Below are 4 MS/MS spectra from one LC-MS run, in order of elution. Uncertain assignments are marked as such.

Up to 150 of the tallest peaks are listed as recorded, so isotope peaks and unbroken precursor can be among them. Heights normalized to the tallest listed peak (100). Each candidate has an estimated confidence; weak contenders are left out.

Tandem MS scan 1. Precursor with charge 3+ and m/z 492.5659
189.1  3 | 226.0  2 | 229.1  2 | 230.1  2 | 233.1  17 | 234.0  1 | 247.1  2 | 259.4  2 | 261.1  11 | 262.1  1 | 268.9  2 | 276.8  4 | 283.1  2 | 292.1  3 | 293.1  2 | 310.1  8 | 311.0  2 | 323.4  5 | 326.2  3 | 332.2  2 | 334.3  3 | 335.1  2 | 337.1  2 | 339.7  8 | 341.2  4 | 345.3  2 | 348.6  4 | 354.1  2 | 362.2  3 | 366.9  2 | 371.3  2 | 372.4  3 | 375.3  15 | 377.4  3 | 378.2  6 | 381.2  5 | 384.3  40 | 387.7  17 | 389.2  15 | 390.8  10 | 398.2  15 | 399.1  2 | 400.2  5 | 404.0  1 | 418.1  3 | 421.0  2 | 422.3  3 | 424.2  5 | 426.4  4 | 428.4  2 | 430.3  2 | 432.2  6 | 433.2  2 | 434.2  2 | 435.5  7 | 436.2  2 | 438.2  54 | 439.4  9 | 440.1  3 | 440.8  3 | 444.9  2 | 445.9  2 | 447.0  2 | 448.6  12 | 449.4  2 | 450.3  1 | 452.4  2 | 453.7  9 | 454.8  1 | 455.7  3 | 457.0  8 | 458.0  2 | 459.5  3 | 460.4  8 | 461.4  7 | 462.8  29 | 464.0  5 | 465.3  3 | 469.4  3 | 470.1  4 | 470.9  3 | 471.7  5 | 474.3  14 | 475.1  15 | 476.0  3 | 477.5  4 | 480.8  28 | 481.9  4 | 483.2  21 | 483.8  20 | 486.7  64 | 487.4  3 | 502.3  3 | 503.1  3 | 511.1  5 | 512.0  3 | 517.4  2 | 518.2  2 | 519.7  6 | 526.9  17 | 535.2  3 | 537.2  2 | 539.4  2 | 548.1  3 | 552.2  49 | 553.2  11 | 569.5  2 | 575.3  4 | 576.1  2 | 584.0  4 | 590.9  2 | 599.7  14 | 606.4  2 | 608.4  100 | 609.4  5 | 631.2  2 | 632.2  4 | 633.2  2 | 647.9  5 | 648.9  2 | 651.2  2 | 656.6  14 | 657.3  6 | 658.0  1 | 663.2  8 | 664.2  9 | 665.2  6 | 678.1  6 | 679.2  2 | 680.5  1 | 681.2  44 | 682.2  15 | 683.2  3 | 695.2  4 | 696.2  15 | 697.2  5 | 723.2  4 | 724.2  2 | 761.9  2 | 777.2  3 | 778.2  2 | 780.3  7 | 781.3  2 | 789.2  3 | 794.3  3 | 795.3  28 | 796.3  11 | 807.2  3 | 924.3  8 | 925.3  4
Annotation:
233.1	a2
261.1	b2
310.1	y2
381.2	y3
389.2	b7-H2O++
390.8	y7++
398.2	b7++
424.2	b3
438.2	y4
439.4	y4 13C
453.7	b8-H2O++ or y9-H2O++
462.8	y9++ or b8++
486.7	precursor-H2O+++
526.9	y10++
552.2	y5 or b4
608.4	y11++
663.2	y6-H2O
681.2	y6
682.2	y6 13C
696.2	b6
697.2	b6 13C
780.3	y7
781.3	y7 13C
795.3	b7
796.3	b7 13C
924.3	b8 or y9
Suggested sequence: M[Dioxidation]PYKGSVENGAYK
Confidence in the match: fairly high, 90%
Precursor error: -0.2 ppm | Explained intensity: 50% | Backbone bonds with an ion: 7 of 12

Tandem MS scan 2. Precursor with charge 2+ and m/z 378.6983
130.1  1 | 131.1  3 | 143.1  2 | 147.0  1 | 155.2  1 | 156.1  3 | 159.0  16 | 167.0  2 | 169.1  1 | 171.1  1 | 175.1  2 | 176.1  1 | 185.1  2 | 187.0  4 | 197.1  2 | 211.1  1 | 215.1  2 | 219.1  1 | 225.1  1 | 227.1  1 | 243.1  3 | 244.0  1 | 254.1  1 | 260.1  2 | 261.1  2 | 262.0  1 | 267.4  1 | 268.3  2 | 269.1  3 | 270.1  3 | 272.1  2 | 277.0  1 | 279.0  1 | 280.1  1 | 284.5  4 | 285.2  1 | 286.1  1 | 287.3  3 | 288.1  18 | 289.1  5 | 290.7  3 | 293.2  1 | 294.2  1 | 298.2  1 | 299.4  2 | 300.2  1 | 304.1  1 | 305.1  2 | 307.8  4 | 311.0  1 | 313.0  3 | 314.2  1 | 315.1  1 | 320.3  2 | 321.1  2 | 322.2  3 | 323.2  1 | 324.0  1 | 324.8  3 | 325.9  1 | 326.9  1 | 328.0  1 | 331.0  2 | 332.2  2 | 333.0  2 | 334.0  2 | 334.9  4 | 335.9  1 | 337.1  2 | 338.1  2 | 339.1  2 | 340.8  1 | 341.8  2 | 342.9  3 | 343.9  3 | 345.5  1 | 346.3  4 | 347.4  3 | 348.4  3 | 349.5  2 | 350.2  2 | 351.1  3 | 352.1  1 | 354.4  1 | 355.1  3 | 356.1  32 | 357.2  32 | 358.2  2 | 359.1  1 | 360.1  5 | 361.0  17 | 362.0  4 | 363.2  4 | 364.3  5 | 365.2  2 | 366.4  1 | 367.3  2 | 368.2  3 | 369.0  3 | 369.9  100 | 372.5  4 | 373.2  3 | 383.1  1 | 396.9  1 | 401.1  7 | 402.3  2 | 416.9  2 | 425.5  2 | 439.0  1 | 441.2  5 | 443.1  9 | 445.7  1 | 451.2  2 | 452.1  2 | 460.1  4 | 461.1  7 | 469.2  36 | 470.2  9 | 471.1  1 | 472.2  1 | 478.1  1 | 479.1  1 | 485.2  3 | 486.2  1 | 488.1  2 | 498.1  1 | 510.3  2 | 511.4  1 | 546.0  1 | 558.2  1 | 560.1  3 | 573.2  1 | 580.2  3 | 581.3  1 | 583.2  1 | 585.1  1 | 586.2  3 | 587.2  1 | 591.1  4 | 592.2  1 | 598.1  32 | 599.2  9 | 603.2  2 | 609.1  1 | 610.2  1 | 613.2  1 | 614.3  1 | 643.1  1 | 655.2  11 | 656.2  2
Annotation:
131.1	a2
156.1	y1
159.0	b2
269.1	y2
288.1	b3
356.1	y3
369.9	precursor-H2O++
401.1	b4
402.3	b4 13C
469.2	y4
580.2	y5-H2O
581.3	y5-H2O 13C
598.1	y5
599.2	y5 13C
655.2	y6
656.2	y6 13C
Suggested sequence: TGELSIH
Confidence in the match: high, 99%
Precursor error: +0.9 ppm | Explained intensity: 46% | Backbone bonds with an ion: 6 of 6

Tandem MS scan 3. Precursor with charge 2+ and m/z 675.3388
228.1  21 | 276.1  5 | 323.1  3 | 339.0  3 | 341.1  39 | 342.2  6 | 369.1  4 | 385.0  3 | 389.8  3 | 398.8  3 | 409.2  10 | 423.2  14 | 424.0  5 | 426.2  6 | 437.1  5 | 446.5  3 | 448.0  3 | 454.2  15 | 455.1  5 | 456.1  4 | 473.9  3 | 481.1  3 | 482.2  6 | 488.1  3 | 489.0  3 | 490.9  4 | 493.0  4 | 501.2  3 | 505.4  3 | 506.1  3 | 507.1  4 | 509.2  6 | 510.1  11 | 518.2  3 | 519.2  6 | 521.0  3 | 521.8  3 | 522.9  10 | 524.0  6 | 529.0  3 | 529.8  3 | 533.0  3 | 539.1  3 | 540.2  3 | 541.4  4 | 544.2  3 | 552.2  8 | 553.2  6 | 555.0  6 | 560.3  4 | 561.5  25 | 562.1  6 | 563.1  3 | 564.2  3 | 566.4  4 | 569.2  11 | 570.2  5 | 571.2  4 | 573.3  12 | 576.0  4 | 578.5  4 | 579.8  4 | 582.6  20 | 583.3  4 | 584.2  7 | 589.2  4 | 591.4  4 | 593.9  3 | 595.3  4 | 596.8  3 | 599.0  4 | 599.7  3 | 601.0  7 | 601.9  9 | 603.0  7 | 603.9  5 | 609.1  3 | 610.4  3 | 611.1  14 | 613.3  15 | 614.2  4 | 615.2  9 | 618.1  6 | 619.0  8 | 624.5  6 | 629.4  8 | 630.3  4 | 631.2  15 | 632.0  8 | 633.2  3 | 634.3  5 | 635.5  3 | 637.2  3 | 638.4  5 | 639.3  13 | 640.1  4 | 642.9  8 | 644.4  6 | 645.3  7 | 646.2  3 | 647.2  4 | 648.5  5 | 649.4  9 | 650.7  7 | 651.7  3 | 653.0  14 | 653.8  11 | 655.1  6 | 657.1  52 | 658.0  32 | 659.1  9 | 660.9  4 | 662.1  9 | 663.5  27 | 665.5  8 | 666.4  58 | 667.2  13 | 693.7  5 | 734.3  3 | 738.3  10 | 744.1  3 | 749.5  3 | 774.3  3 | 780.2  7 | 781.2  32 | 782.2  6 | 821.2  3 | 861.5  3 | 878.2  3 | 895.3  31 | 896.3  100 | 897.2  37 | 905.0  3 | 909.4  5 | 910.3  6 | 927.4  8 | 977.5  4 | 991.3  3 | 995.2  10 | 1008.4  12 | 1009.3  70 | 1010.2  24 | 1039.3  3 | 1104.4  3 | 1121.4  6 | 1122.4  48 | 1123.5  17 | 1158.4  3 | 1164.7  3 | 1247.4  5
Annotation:
228.1	b2
276.1	y2
323.1	b3-H2O
341.1	b3
423.2	y3
424.0	y3 13C
426.2	a4
437.1	b4-NH3
454.2	b4
455.1	b4 13C
569.2	b5
570.2	b5 13C
619.0	y10++
781.2	y6
782.2	y6 13C
896.3	y7
897.2	y7 13C
909.4	b8-H2O
910.3	b8-NH3
927.4	b8
991.3	y8-H2O
1009.3	y8
1010.2	y8 13C
1122.4	y9
1123.5	y9 13C
1158.4	b10-NH3
Suggested sequence: INLLDDNQ[Deamidated]FTR
Confidence in the match: medium, 65%
Runners-up: INLLDDN[Deamidated]QFTR (very low, 30%)
The site of the modification is ambiguous.

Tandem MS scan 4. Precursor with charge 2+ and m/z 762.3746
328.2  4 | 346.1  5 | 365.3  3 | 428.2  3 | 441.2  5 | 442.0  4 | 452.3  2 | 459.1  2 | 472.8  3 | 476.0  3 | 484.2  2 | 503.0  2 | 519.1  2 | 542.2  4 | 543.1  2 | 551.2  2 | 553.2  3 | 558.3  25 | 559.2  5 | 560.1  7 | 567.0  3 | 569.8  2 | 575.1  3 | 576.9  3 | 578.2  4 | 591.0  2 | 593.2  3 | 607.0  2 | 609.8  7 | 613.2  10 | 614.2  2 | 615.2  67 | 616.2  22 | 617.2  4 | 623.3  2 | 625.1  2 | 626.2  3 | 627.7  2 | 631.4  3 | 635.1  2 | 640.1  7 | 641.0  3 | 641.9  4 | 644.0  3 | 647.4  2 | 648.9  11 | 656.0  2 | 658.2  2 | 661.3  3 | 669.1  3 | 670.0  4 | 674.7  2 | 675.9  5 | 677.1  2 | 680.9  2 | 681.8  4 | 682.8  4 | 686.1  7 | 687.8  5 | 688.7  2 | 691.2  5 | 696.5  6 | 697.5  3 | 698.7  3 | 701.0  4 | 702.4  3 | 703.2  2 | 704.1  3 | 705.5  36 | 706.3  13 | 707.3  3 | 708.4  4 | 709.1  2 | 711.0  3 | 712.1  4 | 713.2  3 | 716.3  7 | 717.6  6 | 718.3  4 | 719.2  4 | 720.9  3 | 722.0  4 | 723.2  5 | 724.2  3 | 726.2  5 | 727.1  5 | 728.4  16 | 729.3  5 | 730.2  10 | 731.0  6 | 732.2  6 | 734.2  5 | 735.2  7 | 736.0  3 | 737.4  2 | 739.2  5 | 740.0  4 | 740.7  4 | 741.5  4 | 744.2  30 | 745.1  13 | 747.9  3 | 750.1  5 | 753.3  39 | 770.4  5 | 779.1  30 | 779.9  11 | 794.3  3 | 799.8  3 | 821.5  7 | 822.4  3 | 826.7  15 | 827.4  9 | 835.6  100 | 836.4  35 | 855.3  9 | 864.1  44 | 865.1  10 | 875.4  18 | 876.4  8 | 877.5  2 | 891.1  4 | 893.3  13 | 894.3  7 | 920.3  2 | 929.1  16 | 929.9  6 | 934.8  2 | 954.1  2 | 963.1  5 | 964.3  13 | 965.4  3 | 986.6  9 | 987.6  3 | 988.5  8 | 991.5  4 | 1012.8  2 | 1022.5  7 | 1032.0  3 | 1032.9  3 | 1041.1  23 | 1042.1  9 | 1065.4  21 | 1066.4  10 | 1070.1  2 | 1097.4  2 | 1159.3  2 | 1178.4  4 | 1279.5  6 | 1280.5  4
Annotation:
328.2	b3-H2O
346.1	b3
441.2	b4-H2O
452.3	y4
459.1	b4
542.2	b5-H2O
543.1	b5-H2O 13C
613.2	b6-H2O
614.2	b6-H2O 13C
615.2	y5
616.2	y5 13C
730.2	y6
753.3	precursor-H2O++
794.3	b7
875.4	y7-H2O
876.4	y7-H2O 13C
893.3	y7
894.3	y7 13C
964.3	y8
965.4	y8 13C
1065.4	y9
1066.4	y9 13C
1178.4	y10
1279.5	y11
1280.5	y11 13C
Suggested sequence: [Delta:H(2)C(2)]-FATITAYDYSFAK
Confidence in the match: fairly high, 85%
Precursor error: +0.2 ppm | Explained intensity: 25% | Backbone bonds with an ion: 8 of 12

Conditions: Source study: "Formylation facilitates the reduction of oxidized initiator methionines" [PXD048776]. The sample under study is from Escherichia coli. The study asks how formylation or acetylation of initiator methionines affects their oxidation and their enzymatic reduction by methionine sulfoxide reductases. These two runs appear to be in vitro assays of a formylated MobB N-terminal substrate reduced by MsrA or by MsrB. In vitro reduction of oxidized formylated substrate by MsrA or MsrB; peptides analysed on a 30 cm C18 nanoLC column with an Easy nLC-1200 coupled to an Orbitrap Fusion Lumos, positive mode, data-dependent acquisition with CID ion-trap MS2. Peptides were produced with trypsin as the protease. Tandem mass spectra were obtained by CID. Fragment m/z values are accurate only to about 0.5.